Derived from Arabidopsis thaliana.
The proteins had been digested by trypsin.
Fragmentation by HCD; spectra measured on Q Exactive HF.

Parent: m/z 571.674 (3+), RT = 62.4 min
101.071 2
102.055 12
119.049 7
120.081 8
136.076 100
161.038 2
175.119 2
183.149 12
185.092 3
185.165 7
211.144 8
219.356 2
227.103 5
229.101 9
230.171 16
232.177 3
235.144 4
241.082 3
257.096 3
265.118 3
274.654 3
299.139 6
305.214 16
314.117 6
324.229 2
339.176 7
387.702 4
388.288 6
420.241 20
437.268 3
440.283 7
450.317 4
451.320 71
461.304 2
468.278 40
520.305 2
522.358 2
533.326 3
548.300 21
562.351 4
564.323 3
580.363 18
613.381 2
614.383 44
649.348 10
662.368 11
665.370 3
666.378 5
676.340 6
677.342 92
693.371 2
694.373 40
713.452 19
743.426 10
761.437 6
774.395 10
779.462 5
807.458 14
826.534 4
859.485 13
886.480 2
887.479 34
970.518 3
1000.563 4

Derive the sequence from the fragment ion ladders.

The neutral mass of the precursor (m/z 571.674, 3+) is 1712.000 Da.

The y series goes from the C-terminus, and its starting value is water plus a proton (19.018):
y1 451.320: +432.302 = K(+304.21)
y2 614.383: +163.063 = Y
y3 713.452: +99.069 = V
y4 826.534: +113.082 = L/I
Gap between the last y ion and the whole peptide (MH+): 886.47 = a stretch of undetermined residues

b-ion series, N-terminus onward, starting at 1.007 (a proton):
b1 420.241: +419.234 = D with the terminal +304.21
b2 548.300: +128.059 = Q
b3 677.342: +129.042 = E
b4 774.395: +97.053 = P
b5 887.479: +113.084 = L/I
b6 1000.563: +113.084 = L/I
MH+ less water exceeds the last b ion by 694.43, corresponding to a stretch of undetermined residues

With a calculated mass of 1712.001 Da, (+304.21)-DQEPLIVYK(+304.21) is the matched peptide. Note that the steps do not separate L from I.

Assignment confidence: 0.99
Ion assignments:
  101.071 imm Q
  102.055 imm E
  136.076 imm Y
  183.149 PL-CO internal
  211.144 PL internal
  227.103 EP internal
  305.214 tag ion
  324.229 PLI internal
  420.241 b1
  451.320 y1
  520.305 a2
  548.300 b2
  614.383 y2
  649.348 a3
  677.342 b3
  713.452 y3
  774.395 b4
  826.534 y4
  859.485 a5
  887.479 b5
  1000.563 b6